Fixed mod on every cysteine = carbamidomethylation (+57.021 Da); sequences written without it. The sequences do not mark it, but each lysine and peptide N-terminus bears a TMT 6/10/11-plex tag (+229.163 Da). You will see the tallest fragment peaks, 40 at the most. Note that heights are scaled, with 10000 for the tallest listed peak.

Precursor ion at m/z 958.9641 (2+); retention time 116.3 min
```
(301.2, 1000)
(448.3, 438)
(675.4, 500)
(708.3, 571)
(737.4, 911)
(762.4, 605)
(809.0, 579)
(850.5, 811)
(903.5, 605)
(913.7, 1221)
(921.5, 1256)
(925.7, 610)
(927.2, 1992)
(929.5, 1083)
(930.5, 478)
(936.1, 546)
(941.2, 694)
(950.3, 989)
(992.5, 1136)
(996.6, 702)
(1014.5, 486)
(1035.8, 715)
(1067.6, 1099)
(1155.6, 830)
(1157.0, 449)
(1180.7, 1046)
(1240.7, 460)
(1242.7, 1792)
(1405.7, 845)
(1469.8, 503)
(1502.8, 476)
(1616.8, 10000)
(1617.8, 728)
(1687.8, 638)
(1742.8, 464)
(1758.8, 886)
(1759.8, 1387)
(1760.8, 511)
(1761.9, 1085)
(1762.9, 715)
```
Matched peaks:
* 448.3 = y3 +CLR
* 737.4 = y5 +CE
* 850.5 = y6 +L
* 921.5 = y7 +A
* 992.5 = y8 +A
* 1155.6 = y9 +Y
* 1242.7 = y10 +S
* 1405.7 = y11 +Y
* 1616.8 = y13 +PN
* 809.0 = y13²⁺
* 301.2 = b1 +A
* 675.4 = b4 +PNY
* 762.4 = b5 +S
* 925.7 = b6 +Y
* 996.6 = b7 +A
* 1067.6 = b8 +A
* 1180.7 = b9 +L
* 1469.8 = b11 +CE
* 1742.8 = b13 +CL
* 903.5 = y7-H2O
* 1502.8 = y12-NH3
* 950.3 = prec-H2O²⁺
* 1617.8 = y13 iso1
ID: APNYSYAALCECLR, probability 99%
Mods: only the fixed ones
Molecular formula: C80[13C]4H130N21[15N]O25S2
Mass error: +0.7 ppm
Explained intensity: 67%
Backbone bonds with an ion: 10 of 13
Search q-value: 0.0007
From protein: NudC domain-containing protein 1 (NUDCD1, Q96RS6)
Protein positions: 502-515
Organism: Homo sapiens
Order taken from the database: P2-N3, C10-E11, C12-L13

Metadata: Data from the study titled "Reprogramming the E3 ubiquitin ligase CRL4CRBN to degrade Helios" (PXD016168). Biological source: Homo sapiens. Sample conditions: run type: fraction series; strain: Jurkat; material: cells; health: T-cell acute lymphoblastic leukemia cell line; time: 4 hours; tmt channels: vehicle (DMSO) x3, ALV1 1 µM, ALV2 1 µM; fraction: 15. For digestion, trypsin was used. Instrument: Orbitrap Fusion Lumos, CID. Low-resolution MS/MS; allow 0.5 m/z on fragment masses.